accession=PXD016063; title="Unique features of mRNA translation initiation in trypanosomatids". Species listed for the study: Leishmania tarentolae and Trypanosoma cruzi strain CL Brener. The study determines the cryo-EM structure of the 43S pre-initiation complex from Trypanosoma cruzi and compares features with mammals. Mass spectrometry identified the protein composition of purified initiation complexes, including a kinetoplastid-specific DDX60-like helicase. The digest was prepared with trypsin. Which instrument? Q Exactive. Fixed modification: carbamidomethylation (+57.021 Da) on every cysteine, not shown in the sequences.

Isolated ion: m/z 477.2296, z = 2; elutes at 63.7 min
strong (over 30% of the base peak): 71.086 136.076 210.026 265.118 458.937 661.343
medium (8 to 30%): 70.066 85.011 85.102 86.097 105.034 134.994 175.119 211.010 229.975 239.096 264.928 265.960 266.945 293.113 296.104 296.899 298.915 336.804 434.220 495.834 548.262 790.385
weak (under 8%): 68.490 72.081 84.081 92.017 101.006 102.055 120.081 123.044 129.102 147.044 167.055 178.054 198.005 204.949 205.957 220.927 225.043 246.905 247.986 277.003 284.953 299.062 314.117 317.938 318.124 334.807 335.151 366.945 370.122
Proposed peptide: YELNVCR
Probability correct: 0.99
Modifications: only the fixed ones; Share of listed intensity explained: 40%; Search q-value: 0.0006; Stretches of unproven order: none
Matched peaks: 175.119 = y_1 | 335.151 = y_2 | 434.220 = y_3 | 548.262 = y_4 | 661.343 = y_5 | 790.385 = y_6 | 293.113 = b_2 | 318.124 = y_2-17 | 265.118 = a_2 | 72.081 = V immonium | 86.097 = L/I immonium | 102.055 = E immonium | 136.076 = Y immonium